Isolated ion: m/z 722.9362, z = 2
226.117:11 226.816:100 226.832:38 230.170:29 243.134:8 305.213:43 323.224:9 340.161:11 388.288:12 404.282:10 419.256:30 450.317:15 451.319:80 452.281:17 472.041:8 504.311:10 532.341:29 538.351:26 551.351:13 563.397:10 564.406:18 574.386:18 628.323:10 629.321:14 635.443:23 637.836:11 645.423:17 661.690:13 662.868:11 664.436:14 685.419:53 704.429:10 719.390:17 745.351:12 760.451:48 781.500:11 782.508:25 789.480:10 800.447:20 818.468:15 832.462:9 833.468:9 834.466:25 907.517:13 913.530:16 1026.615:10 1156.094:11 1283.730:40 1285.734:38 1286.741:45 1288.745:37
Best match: [TMTpro]-NLLDFSK[TMTpro] [0.50]; else [TMTpro]-NILDFSK[TMTpro] [0.50]
Mass alone cannot separate the I and L versions.
Annotated peaks under the best match: 305.213 cleaved tag, 419.256 b_1, 451.319 y_1, 532.341 b_2, 538.351 y_2, 645.423 b_3, 685.419 y_3, 760.451 b_4, 800.447 y_4, 907.517 b_5, 913.530 y_5, 1026.615 y_6

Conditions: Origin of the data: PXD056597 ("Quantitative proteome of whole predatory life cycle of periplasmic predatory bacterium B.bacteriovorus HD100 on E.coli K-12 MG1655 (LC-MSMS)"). The origin of the sample is Bdellovibrio bacteriovorus HD100. Sample details: strain: HD100 and K-12 MG1655; material: cell pellet; genotype: wild type; medium: Ca/HEPES buffer. Protease: trypsin. Instrument of acquisition: Orbitrap Fusion Lumos.